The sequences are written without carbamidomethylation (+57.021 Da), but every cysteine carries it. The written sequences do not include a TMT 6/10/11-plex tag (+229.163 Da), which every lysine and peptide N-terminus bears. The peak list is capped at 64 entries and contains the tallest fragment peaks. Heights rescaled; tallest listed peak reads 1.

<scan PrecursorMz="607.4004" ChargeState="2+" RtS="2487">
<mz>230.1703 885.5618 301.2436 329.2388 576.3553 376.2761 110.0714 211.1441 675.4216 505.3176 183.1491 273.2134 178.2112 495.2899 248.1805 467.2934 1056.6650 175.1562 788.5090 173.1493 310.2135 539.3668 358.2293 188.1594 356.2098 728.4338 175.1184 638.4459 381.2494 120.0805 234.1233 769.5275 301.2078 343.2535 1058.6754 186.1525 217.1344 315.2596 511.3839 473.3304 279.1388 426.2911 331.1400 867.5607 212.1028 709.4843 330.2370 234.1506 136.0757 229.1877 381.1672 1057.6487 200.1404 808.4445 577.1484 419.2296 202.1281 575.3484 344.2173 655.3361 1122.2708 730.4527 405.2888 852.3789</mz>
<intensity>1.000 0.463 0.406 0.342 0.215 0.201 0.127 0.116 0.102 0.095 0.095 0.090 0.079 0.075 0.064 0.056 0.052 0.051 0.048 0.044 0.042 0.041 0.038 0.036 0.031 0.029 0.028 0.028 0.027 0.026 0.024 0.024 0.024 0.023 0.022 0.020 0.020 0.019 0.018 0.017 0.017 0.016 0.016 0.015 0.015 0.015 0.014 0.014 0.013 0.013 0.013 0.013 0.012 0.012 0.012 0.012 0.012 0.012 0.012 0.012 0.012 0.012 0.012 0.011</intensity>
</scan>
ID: VPLVAEK
ID confidence: 99%
Modified residues: only the fixed ones | Calculated monoisotopic mass: 1212.7848 Da | Mass error: +1.2 ppm | Bonds covered: 6 of 6 | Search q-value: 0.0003 | Protein: Glycine--tRNA ligase (Gars1, Q9CZD3) | Species: Mus musculus | Observed mass: 1212.786 Da
Peak assignments: 376.2761 y1 +K | 505.3176 y2 +E | 576.3553 y3 +A | 675.4216 y4 +V | 788.5090 y5 +L | 885.5618 y6 +P | 329.2388 b1 +V | 426.2911 b2 +P | 638.4459 b4 +LV | 709.4843 b5 +A | 301.2436 a1 | 511.3839 a3 | 183.1491 int PL-CO | 211.1441 int PL | 310.2135 int PLV | 381.2494 int PLVA | 230.1703 tag ion

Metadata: Derived from Mus musculus. Conditions of this sample: run type: fraction series; material: soleus muscle. Cleaved with trypsin. How were the spectra acquired? On LTQ Orbitrap Elite, using HCD.